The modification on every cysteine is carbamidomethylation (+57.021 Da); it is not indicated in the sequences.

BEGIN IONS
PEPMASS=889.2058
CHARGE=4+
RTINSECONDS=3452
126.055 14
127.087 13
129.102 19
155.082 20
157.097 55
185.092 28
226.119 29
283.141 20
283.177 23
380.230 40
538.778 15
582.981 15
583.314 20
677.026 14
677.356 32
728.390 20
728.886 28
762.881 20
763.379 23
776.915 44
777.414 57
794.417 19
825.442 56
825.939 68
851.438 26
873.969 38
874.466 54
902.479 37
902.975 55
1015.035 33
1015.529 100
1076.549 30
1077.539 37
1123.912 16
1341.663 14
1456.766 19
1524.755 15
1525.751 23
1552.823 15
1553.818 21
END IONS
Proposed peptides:
1) SPPGKPQGPPPQGGNQPQ[Deamidated]GPPPPPGKPQGPPPQGGNK [50%]
2) SPPGKPQGPPPQGGNQPQGPPPPPGKPQGPPPQGGNK as its M+1 isotope [10%]
3) SPPGKPQGPPPQGGN[Deamidated]QPQGPPPPPGKPQGPPPQGGNK [10%]
4) SPPGKPQGPPPQGGNQ[Deamidated]PQGPPPPPGKPQGPPPQGGNK [5%]
5) other [25%]
Neutral mass: 3552.794 Da
Assigned peaks (top candidate): {"127.09": "int PG-28", "129.10": "y1-18", "155.08": "int PG", "157.10": "a2", "185.09": "b2", "226.12": "int PQ", "283.14": "int PQG", "283.18": "int PGK", "380.23": "int PPGK", "538.78": "y11^2+", "582.98": "y18^3+", "583.31": "y18^3+ iso1", "677.36": "y21^3+", "728.39": "y15^2+", "728.89": "y15^2+ iso1", "762.88": "b16^2+", "763.38": "b16^2+ iso1", "776.92": "y16^2+", "777.41": "y16^2+ iso1", "794.42": "y8", "825.44": "y17^2+", "825.94": "y17^2+ iso1", "851.44": "y9", "873.97": "y18^2+", "874.47": "y18^2+ iso1", "902.48": "y19^2+", "902.98": "y19^2+ iso1", "1015.53": "y21^2+", "1076.55": "y11", "1123.91": "y35^3+", "1524.76": "b16", "1525.75": "b16 iso1", "1552.82": "y16", "1553.82": "y16 iso1"}

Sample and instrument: Taxon: Homo sapiens. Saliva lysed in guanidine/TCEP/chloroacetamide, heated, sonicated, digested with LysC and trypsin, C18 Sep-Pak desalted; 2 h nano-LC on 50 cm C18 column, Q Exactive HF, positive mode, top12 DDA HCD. Recorded for this sample: material: stimulated saliva; extract: LysC and trypsin digest; method: nano-LC C18 reversed phase, Q Exactive HF, top12 DDA HCD. Method used for fragmentation: HCD.